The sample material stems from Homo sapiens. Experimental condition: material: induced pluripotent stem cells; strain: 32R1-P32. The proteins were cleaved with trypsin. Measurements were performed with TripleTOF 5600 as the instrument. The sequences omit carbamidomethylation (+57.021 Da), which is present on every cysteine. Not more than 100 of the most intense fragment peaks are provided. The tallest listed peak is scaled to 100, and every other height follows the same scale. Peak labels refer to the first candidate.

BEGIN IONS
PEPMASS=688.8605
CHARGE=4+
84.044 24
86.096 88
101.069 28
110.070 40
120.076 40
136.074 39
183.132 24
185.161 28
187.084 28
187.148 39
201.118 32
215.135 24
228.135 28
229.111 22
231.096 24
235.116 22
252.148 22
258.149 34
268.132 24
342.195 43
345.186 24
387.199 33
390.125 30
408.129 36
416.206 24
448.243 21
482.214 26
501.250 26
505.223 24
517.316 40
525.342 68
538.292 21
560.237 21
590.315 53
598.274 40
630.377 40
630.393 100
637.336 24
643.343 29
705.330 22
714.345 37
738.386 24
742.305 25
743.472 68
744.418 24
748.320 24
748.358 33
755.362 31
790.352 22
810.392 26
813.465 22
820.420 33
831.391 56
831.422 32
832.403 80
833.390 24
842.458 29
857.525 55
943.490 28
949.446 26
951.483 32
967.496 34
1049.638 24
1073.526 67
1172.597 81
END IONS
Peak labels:
831.391	y7
416.206	y7^2
1073.526	y9
1172.597	y10
643.343	y11^2
755.362	b8
84.044	imm(E-18)
86.096	imm(L/I)
110.070	imm(H)
Best hit: LVEMGPAGAQFLGPVIVEIPHFGSMR
Confidence: 0.60